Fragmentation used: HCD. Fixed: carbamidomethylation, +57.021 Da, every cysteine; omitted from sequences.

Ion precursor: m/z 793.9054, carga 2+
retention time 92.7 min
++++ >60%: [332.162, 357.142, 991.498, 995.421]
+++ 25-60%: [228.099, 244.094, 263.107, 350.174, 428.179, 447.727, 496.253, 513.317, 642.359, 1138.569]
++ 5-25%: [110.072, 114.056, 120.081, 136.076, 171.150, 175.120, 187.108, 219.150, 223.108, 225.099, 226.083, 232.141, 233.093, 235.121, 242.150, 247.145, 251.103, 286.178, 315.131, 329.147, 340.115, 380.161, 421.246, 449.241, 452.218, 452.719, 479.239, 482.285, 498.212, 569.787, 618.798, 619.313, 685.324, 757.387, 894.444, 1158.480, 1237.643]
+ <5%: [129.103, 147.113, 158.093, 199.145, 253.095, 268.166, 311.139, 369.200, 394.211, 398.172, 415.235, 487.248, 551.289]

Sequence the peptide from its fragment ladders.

Precursor neutral mass is 1585.796 Da (m/z 793.9054, charge state 2+).

We read the y series from the C-terminus, starting from water plus a proton (19.018):
y1 175.120: +156.102 = R
y2 232.141: +57.021 = G
y? 513.317: +281.176 = an unresolved gap
y? 642.359: +129.042 = E
y? 757.387: +115.028 = D
y? 894.444: +137.057 = H
y? 991.498: +97.054 = P
y? 1138.569: +147.071 = F
y? 1237.643: +99.074 = V
What is left from the last y ion to MH+: 349.16 = a gap that may be W + Y (this step gives no order)

From the N-terminus, the b series, with one proton (1.007) as its origin:
b2 251.103: +250.096 = a gap that may be S + Y (this step gives no order)
b3 350.174: +99.071 = V
b4 449.241: +99.067 = V

The steps fix [250.096 Da]VVFPHDE[281.176 Da]GR, where a mass stands for residues that they leave open.

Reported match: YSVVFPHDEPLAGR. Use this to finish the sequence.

YS weighs 250.095, for the gap of 250.096.
PLA weighs 281.174, for the gap of 281.176.
Its calculated mass is 1585.789 Da, and the precursor gives 1585.796.

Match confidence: very high
Ion assignments: 110.072: imm. H, 120.081: imm. F, 136.076: imm. Y, 158.093: y1-NH3, 171.150: internal VV-CO, 175.120: y1, 187.108: internal SV, 199.145: internal VV, 219.150: internal VF-CO, 223.108: a2, 225.099: internal HD-CO, 232.141: y2, 233.093: b2-H2O, 235.121: internal PH, 242.150: internal LAG, 247.145: internal VF, 251.103: b2, 253.095: internal HD, 268.166: internal SVV-H2O, 286.178: internal SVV, 332.162: b3-H2O, 350.174: b3, 421.246: a4, 447.727: y8(2+), 449.241: b4, 487.248: y9-H2O(2+), 496.253: y9(2+), 513.317: y5, 569.787: y10(2+), 642.359: y6, 757.387: y7, 894.444: y8, 991.498: y9, 1138.569: y10, 1237.643: y11